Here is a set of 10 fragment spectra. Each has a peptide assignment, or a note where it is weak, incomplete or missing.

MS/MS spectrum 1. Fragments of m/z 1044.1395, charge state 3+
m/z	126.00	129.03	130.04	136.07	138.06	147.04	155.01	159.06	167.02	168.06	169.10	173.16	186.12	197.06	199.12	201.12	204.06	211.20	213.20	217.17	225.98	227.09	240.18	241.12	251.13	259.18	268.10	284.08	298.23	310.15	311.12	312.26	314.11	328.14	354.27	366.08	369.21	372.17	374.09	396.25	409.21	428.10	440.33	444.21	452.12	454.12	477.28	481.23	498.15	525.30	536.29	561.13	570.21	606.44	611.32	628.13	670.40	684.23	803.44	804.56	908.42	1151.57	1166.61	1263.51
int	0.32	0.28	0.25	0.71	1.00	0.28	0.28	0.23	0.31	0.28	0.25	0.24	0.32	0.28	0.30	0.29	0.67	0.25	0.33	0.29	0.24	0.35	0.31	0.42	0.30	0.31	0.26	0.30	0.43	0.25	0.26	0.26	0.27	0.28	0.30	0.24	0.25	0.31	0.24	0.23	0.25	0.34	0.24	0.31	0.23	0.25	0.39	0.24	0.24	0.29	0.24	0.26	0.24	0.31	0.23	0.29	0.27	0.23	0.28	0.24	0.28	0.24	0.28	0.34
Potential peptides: none found

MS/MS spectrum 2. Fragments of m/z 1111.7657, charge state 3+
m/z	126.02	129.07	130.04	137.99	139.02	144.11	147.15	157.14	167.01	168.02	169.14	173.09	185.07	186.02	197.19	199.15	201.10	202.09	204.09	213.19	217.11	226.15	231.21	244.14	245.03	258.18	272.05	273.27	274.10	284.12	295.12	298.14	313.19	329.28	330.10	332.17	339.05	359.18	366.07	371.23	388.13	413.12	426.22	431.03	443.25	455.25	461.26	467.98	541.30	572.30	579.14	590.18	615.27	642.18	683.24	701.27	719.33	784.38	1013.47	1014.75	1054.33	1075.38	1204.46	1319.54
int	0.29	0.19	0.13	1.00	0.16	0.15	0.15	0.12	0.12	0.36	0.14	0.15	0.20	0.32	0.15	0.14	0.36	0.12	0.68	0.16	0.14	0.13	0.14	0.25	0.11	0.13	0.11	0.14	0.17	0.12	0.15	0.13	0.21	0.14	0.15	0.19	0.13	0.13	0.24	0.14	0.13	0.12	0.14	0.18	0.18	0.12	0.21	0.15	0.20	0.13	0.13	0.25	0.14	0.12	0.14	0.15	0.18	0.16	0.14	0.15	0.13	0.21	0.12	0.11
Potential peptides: no peptide assigned

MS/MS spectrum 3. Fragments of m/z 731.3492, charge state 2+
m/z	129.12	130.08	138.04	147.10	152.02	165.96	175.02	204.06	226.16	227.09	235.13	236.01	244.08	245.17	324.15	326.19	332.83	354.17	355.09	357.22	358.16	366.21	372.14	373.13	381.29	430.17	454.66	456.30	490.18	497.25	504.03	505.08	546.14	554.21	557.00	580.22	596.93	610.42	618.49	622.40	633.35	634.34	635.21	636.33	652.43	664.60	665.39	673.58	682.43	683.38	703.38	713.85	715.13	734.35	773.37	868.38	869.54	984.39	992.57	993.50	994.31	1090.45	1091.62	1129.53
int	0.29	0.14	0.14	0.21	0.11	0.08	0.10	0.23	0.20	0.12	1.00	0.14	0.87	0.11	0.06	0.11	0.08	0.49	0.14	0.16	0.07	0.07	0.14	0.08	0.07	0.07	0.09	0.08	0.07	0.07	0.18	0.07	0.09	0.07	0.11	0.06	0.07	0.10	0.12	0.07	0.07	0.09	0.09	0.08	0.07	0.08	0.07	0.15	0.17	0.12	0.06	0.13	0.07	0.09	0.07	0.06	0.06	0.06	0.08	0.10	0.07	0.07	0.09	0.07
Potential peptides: {"HPHPGSS[Phospho]PEVLPK": 0.75, "HPHPGS[Phospho]SPEVLPK": 0.25}
Taxon: Mus musculus
Peak annotations (top candidate): 129.12 (y1-18); 147.10 (y1); 226.16 (y2-18); 235.13 (b2); 244.08 (y2); 354.17 (b3-18); 355.09 (b3-18 iso1); 357.22 (y3); 372.14 (b3); 454.66 (b9-98^2+); 456.30 (y4); 682.43 (y6); 992.57 (y10-98); 993.50 (y9); 994.31 (y9 iso1); 1090.45 (y10); 1129.53 (y11-98)

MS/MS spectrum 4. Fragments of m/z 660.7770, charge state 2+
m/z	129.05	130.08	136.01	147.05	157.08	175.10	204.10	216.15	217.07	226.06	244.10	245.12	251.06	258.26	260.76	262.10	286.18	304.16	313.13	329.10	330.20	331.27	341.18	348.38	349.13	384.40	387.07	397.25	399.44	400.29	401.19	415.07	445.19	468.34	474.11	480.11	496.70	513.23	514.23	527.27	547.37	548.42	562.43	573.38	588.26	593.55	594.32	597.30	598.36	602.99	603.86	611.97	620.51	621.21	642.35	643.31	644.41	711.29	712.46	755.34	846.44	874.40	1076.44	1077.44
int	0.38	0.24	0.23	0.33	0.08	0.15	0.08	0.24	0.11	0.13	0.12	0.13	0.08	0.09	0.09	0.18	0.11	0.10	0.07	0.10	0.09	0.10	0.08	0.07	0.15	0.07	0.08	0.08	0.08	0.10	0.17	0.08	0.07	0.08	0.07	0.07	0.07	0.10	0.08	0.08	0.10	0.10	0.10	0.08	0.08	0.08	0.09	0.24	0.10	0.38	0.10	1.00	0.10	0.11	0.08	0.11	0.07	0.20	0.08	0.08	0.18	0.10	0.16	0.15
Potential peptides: {"ERIS[Phospho]ENYSDK": 0.95}
Chemical formula: C51H82N15O24P | Calculated mass: 1319.5395 Da | Taxon: Mus musculus
Peak annotations: 129.05 (y1-18); 136.01 (Imm-Y); 147.05 (y1); 244.10 (y2-18); 245.12 (y2-17); 258.26 (a2); 262.10 (y2); 286.18 (b2); 349.13 (y3); 399.44 (b3); 468.34 (b4-98); 547.37 (y9-98^2+); 597.30 (b5-98); 598.36 (b5-98 iso1); 611.97 (parent-98^2+); 711.29 (b6-98); 712.46 (b6-98 iso1); 755.34 (y6); 874.40 (b7-98); 1076.44 (b9-98)

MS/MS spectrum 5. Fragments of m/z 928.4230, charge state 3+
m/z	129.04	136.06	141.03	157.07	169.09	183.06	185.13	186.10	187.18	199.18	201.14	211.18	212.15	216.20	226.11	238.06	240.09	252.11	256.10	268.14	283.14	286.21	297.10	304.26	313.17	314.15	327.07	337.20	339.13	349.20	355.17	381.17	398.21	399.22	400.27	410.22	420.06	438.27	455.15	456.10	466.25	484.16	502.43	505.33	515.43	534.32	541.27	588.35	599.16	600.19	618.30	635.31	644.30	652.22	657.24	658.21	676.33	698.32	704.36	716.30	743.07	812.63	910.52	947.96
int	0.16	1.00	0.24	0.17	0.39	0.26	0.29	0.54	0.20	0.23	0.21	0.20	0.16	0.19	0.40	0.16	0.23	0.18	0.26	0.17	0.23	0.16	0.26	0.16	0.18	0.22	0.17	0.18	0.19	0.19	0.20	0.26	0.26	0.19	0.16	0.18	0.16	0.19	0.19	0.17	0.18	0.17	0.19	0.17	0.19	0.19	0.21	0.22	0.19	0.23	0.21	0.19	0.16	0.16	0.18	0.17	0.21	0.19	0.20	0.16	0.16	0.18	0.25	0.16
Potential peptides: none found

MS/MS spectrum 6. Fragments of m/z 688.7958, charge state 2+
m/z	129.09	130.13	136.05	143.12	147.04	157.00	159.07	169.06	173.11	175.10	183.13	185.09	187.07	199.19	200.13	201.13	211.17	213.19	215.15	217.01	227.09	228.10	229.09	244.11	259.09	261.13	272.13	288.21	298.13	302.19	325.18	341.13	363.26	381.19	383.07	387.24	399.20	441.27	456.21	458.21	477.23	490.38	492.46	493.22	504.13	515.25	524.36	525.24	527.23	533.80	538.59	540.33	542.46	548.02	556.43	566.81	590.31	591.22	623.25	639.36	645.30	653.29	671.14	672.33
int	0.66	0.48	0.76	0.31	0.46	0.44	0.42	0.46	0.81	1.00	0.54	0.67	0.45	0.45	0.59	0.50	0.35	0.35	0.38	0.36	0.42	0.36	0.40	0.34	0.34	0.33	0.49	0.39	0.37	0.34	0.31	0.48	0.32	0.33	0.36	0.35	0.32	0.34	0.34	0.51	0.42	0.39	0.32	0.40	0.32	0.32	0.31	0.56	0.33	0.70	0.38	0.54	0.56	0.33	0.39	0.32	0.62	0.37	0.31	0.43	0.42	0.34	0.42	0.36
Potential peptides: not identified

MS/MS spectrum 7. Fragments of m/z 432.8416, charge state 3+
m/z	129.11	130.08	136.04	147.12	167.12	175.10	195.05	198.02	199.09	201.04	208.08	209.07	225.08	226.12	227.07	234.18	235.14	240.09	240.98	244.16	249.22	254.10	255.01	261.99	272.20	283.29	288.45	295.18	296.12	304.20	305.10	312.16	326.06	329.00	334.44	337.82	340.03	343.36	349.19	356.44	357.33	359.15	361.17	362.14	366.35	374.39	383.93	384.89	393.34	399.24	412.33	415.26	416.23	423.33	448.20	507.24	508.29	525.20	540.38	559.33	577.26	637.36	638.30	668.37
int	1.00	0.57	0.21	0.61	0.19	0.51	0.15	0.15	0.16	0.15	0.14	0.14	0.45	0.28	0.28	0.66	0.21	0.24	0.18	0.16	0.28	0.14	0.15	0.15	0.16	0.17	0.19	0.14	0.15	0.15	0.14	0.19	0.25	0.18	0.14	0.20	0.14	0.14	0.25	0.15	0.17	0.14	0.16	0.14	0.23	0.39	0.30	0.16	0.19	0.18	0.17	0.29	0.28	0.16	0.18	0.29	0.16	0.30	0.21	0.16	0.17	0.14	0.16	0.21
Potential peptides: {"SHSGSS[Phospho]PEVDSK": 0.50, "SHSGS[Phospho]SPEVDSK": 0.35, "SHS[Phospho]GSSPEVDSK": 0.10}
Taxon: Mus musculus
Peak annotations (top candidate): 129.11 (y1-18); 147.12 (y1); 175.10 (y3^2+); 225.08 (b2); 234.18 (y2); 312.16 (b3 or b6^2+); 337.82 (y6^2+); 349.19 (y3); 448.20 (y4); 525.20 (b6-98); 559.33 (y5-18); 577.26 (y5)

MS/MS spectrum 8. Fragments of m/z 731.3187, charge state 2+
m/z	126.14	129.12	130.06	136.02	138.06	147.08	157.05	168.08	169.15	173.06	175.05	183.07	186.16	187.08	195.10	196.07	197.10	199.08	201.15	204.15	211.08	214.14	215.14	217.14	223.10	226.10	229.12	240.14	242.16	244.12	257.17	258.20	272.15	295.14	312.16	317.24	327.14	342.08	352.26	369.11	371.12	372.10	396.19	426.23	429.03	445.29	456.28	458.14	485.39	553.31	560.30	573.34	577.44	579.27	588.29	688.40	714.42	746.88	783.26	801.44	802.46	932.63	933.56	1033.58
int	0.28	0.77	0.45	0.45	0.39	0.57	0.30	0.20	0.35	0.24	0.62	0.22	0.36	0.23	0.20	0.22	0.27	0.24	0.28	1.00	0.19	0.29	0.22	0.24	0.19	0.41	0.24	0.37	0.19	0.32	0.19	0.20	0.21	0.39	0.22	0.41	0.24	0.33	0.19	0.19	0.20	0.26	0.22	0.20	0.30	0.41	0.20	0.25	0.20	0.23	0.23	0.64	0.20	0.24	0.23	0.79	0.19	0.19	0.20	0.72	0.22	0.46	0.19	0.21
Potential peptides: {"SSS[Phospho]STMLDGAGALGK": 0.65, "SS[Phospho]SSTMLDGAGALGK": 0.20, "S[Phospho]SSSTMLDGAGALGK": 0.05, "SSSS[Phospho]TMLDGAGALGK": 0.05}
Taxon: Mus musculus
Peak annotations (top candidate): 129.12 (y1-18); 147.08 (y1 or a2); 157.05 (b2-18); 175.05 (b2); 186.16 (y2-18); 204.15 (y2); 244.12 (b3-98); 317.24 (y3); 342.08 (b3); 429.03 (b4); 445.29 (y5); 573.34 (y7); 688.40 (y8); 801.44 (y9); 802.46 (y9 iso1); 932.63 (y10); 933.56 (y10 iso1); 1033.58 (y11)

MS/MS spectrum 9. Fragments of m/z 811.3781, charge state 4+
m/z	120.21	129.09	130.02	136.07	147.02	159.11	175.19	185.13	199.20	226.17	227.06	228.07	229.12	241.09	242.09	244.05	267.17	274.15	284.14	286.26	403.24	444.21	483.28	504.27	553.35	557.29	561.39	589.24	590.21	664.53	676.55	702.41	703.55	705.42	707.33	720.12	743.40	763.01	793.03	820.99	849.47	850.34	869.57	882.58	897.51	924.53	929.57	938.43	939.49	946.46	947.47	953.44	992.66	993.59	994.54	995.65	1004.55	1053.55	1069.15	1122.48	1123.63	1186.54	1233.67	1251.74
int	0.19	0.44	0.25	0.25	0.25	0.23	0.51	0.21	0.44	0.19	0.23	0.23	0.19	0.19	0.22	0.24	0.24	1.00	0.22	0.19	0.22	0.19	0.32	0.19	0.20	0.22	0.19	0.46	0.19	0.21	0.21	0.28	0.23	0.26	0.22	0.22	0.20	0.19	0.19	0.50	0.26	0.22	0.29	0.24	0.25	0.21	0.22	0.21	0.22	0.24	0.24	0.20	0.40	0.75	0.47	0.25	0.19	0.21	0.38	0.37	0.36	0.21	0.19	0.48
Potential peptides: {"KEEGASRDS[Phospho]LEGVGQGGPGVEEGSFIWVER selected as M+1": 0.45, "KEEGAS[Phospho]RDSLEGVGQGGPGVEEGSFIWVER selected as M+1": 0.45}
Taxon: Mus musculus
Peak annotations (top candidate): 120.21 (Imm-F); 159.11 (Imm-W); 175.19 (y1); 241.09 (b2-17); 403.24 (y3); 444.21 (b4); 589.24 (y4); 590.21 (y4 iso1); 664.53 (b20^3+); 702.41 (y5); 720.12 (b13^2+); 849.47 (y6); 869.57 (b17^2+); 897.51 (b19-98^2+); 946.46 (b19^2+); 993.59 (y8); 994.54 (y8 iso1); 1122.48 (y9); 1233.67 (y10-18 or y23-18^2+); 1251.74 (y10)

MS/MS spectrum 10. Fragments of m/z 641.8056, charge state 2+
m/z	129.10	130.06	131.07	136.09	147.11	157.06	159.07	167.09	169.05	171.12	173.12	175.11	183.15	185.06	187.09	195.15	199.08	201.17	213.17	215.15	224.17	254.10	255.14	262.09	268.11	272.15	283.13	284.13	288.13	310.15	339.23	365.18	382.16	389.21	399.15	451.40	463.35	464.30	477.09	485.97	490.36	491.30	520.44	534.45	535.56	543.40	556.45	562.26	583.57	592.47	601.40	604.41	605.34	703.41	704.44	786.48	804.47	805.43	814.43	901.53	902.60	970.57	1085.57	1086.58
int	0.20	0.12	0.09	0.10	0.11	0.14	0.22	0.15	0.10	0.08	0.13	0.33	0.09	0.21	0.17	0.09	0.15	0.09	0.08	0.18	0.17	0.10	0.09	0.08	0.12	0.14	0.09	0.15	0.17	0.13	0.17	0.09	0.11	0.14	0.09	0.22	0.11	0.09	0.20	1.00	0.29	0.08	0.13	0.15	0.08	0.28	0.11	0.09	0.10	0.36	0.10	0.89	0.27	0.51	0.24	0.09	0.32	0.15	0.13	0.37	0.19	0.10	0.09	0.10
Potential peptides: {"VDS[Phospho]PTVNTTLR": 0.99}
Chemical formula: C50H88N15O22P | Calculated mass: 1281.5966 Da | Taxon: Mus musculus
Peak annotations: 175.11 (y1); 187.09 (a2); 215.15 (b2); 284.13 (b3-98); 288.13 (y2); 382.16 (b3); 389.21 (y3); 451.40 (y8^2+); 485.97 (y9-98^2+); 490.36 (y4); 491.30 (y4 iso1); 562.26 (b5-18); 604.41 (y5); 605.34 (y5 iso1); 703.41 (y6); 704.44 (y6 iso1); 786.48 (y7-18); 804.47 (y7); 805.43 (y7 iso1); 901.53 (y8); 902.60 (y8 iso1); 970.57 (y9-98); 1085.57 (y10-98)

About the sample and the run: Material from Mus musculus was analysed. Tandem mass spectra were obtained on Orbitrap Fusion Lumos. Fragment masses are of low resolution, good to about 0.5 m/z.